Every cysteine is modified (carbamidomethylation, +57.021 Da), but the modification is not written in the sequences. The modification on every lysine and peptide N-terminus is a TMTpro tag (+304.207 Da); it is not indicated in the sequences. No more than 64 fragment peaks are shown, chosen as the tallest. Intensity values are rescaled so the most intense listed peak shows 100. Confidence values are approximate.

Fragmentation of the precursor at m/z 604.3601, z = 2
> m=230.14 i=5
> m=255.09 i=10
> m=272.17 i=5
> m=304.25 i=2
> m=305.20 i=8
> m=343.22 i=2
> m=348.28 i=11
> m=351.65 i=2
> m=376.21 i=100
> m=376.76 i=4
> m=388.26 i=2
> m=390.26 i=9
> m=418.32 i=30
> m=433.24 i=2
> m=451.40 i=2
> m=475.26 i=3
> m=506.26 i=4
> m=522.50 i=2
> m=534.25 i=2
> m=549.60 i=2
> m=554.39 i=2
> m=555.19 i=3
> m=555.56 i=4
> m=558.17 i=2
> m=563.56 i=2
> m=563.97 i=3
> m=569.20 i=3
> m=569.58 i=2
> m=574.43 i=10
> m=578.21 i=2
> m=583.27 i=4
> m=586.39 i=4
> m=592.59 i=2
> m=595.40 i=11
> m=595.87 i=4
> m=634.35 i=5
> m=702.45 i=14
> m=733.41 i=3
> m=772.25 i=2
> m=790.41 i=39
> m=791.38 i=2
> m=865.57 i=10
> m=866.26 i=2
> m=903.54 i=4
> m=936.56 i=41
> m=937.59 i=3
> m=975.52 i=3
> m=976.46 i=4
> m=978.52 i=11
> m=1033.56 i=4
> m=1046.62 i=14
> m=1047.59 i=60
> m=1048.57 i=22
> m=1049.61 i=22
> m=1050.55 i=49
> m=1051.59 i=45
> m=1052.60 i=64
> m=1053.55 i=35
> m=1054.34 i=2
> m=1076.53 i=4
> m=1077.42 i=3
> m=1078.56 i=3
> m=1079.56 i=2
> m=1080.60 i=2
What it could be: {"IGVQYAPR": "almost certain, 99%"}
Mods: only the fixed ones; Molecular formula: C49[13C]7H91N13[15N]2O14; Precursor mass error: +0.9 ppm; Matched intensity: 28%; Bonds covered: 7 of 7; Protein's organism: Streptomyces formicae; Measured neutral mass: 1206.706 Da; Order not shown by the fragments: none
Interpreted peaks:
> m=230.14 i=5 "unassigned"
> m=255.09 i=10 "y2-NH3+"
> m=272.17 i=5 "y2+"
> m=304.25 i=2 "unassigned"
> m=305.20 i=8 "unassigned"
> m=343.22 i=2 "y3+"
> m=348.28 i=11 "unassigned"
> m=351.65 i=2 "unassigned"
> m=376.21 i=100 "unassigned"
> m=376.76 i=4 "unassigned"
> m=388.26 i=2 "unassigned"
> m=390.26 i=9 "a1+"
> m=418.32 i=30 "b1+"
> m=433.24 i=2 "unassigned"
> m=451.40 i=2 "unassigned"
> m=475.26 i=3 "b2+"
> m=506.26 i=4 "y4+"
> m=522.50 i=2 "unassigned"
> m=534.25 i=2 "unassigned"
> m=549.60 i=2 "unassigned"
> m=554.39 i=2 "unassigned"
> m=555.19 i=3 "unassigned"
> m=555.56 i=4 "unassigned"
> m=558.17 i=2 "unassigned"
> m=563.56 i=2 "unassigned"
> m=563.97 i=3 "unassigned"
> m=569.20 i=3 "unassigned"
> m=569.58 i=2 "unassigned"
> m=574.43 i=10 "b3+"
> m=578.21 i=2 "unassigned"
> m=583.27 i=4 "unassigned"
> m=586.39 i=4 "unassigned"
> m=592.59 i=2 "unassigned"
> m=595.40 i=11 "precursor-H2O++"
> m=595.87 i=4 "unassigned"
> m=634.35 i=5 "y5+"
> m=702.45 i=14 "b4+"
> m=733.41 i=3 "y6+"
> m=772.25 i=2 "unassigned"
> m=790.41 i=39 "y7+"
> m=791.38 i=2 "y7+ 13C"
> m=865.57 i=10 "b5+"
> m=866.26 i=2 "unassigned"
> m=903.54 i=4 "unassigned"
> m=936.56 i=41 "b6+"
> m=937.59 i=3 "b6+ 13C"
> m=975.52 i=3 "unassigned"
> m=976.46 i=4 "unassigned"
> m=978.52 i=11 "unassigned"
> m=1033.56 i=4 "b7+"
> m=1046.62 i=14 "unassigned"
> m=1047.59 i=60 "unassigned"
> m=1048.57 i=22 "unassigned"
> m=1049.61 i=22 "unassigned"
> m=1050.55 i=49 "unassigned"
> m=1051.59 i=45 "unassigned"
> m=1052.60 i=64 "unassigned"
> m=1053.55 i=35 "unassigned"
> m=1054.34 i=2 "unassigned"
> m=1076.53 i=4 "unassigned"
> m=1077.42 i=3 "unassigned"
> m=1078.56 i=3 "unassigned"
> m=1079.56 i=2 "unassigned"
> m=1080.60 i=2 "unassigned"

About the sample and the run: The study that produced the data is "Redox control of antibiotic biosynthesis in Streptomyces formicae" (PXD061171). Sample from Streptomyces formicae. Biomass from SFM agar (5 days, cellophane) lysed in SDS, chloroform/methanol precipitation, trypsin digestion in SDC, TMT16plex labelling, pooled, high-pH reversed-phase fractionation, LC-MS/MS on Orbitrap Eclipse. The digesting enzyme was trypsin. Instrument: Orbitrap Eclipse, CID. Low-resolution MS/MS; allow 0.5 m/z on fragment masses.